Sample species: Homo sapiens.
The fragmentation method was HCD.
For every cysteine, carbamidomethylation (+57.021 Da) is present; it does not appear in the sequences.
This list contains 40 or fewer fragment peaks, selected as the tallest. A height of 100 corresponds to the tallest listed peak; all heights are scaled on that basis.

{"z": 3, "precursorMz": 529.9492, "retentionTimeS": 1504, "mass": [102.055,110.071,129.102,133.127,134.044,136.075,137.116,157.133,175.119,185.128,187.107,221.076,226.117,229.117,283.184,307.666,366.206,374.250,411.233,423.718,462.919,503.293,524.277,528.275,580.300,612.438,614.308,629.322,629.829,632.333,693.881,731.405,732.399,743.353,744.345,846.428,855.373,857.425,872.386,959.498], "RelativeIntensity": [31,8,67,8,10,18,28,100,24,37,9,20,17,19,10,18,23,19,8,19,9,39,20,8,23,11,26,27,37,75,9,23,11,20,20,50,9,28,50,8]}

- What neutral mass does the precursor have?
  Subtract 1.00728 from the m/z and multiply the result by 3: 1586.826 Da.

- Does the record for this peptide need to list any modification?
  No modification to report.

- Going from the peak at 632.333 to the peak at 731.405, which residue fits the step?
  It works out to 99.072, which fits valine (V) (residue mass 99.068).

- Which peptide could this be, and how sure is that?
  SNKVEAIDVEEAKR (almost certain, 99%)

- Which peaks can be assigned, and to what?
  y1 (175.119); y3 (374.250); y4 (503.293); y5 (632.333); y6 (731.405); y6++ (366.206); y7 (846.428); y7++ (423.718); y10++ (580.300); y11++ (629.829); y12++ (693.881); y12+++ (462.919); b6 (629.322); b8 (857.425); y5-H2O++ (307.666); b4-H2O (411.233); precursor-NH3+++ (524.277); int(AI-CO) (157.133); int(AI) (185.128); int(VE) (229.117); imm(E) (102.055)